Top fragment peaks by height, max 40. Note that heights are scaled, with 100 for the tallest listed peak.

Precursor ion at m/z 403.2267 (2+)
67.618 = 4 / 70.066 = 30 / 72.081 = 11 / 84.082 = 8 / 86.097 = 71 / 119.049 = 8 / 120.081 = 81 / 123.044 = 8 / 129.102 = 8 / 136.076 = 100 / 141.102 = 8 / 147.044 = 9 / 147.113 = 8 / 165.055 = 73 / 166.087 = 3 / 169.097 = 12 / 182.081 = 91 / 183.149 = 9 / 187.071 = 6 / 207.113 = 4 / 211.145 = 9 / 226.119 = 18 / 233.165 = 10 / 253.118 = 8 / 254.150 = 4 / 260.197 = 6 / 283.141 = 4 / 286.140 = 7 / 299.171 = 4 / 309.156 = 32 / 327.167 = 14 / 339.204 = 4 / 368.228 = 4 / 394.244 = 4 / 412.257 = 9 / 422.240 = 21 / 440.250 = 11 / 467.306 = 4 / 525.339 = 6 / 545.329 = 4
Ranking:
#1 LPAGTIAY: 99%
Modified residues: none | Elemental formula: C38H60N8O11 | Theoretical neutral mass: 804.4382 Da | Bond coverage: 5 of 7 | Precursor neutral mass: 804.439 Da | Specificity: one end was not made by the enzyme
Explained peaks:
67.618 = 4 unassigned / 70.066 = 30 immonium P / 72.081 = 11 unassigned / 84.082 = 8 unassigned / 86.097 = 71 immonium L/I / 119.049 = 8 unassigned / 120.081 = 81 unassigned / 123.044 = 8 unassigned / 129.102 = 8 unassigned / 136.076 = 100 immonium Y / 141.102 = 8 int(PA-CO) / 147.044 = 9 unassigned / 147.113 = 8 unassigned / 165.055 = 73 unassigned / 166.087 = 3 unassigned / 169.097 = 12 int(PA) / 182.081 = 91 y1 / 183.149 = 9 a2 / 187.071 = 6 unassigned / 207.113 = 4 unassigned / 211.145 = 9 b2 / 226.119 = 18 int(PAG) / 233.165 = 10 unassigned / 253.118 = 8 y2 / 254.150 = 4 unassigned / 260.197 = 6 unassigned / 283.141 = 4 unassigned / 286.140 = 7 unassigned / 299.171 = 4 unassigned / 309.156 = 32 unassigned / 327.167 = 14 int(PAGT) / 339.204 = 4 b4 / 368.228 = 4 unassigned / 394.244 = 4 unassigned / 412.257 = 9 a5 / 422.240 = 21 b5-H2O / 440.250 = 11 b5 / 467.306 = 4 unassigned / 525.339 = 6 unassigned / 545.329 = 4 unassigned

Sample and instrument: Digested with trypsin. The spectra were recorded with HCD fragmentation.